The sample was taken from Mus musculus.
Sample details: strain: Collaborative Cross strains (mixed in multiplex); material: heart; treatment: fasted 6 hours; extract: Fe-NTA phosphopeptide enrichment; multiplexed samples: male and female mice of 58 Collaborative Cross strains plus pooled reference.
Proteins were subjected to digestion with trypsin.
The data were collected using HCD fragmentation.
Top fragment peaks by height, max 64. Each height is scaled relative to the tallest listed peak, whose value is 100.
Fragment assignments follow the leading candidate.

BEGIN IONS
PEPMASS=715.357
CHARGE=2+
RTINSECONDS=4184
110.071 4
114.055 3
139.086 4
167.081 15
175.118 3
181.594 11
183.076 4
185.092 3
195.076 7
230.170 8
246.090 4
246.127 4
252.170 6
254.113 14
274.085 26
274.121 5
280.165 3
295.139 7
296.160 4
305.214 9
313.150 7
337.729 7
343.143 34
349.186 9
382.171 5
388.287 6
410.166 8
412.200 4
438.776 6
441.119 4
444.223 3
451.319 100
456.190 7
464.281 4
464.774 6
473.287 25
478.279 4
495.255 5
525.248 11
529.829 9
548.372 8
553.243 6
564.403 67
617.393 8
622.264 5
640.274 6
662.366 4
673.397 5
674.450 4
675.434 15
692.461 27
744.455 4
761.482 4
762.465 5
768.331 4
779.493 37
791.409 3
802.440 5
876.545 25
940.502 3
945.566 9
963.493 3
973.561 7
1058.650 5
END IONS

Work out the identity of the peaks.
m/z 114.055: b_1
m/z 167.081: internal PS-H2O
m/z 185.092: internal PS
m/z 246.090: a_2
m/z 246.127: internal C(+57.02)L-CO
m/z 274.085: b_2
m/z 274.121: internal C(+57.02)L
m/z 295.139: internal PSQ-H2O
m/z 305.214: tag ion
m/z 313.150: internal PSQ
m/z 438.776: y_5 2+
m/z 441.119: internal C(+57.02)LS(+79.97)
m/z 451.319: y_1
m/z 456.190: b_4-H3PO4
m/z 473.287: y_6-H3PO4 2+
m/z 529.829: y_7-H3PO4 2+
m/z 553.243: b_5-H3PO4
m/z 564.403: y_2
m/z 640.274: b_6-H3PO4
m/z 674.450: y_3-H2O
m/z 675.434: y_3-NH3
m/z 692.461: y_3
m/z 761.482: y_4-H2O
m/z 762.465: y_4-NH3
m/z 768.331: b_7-H3PO4
m/z 779.493: y_4
m/z 876.545: y_5
m/z 945.566: y_6-H3PO4
m/z 1058.650: y_7-H3PO4

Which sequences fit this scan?
(+42.01)-AC(+57.02)LS(+79.97)PSQLK(+304.21)
Match confidence: 0.99
Next best: none close

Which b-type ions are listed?
b1 and b2.

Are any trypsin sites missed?
The peptide contains none.

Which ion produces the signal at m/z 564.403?
mz=564.403; ion=y_2; description=the last 2 residues (LK), charge 1+

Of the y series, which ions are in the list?
y1, y2, y3, y4 and y5.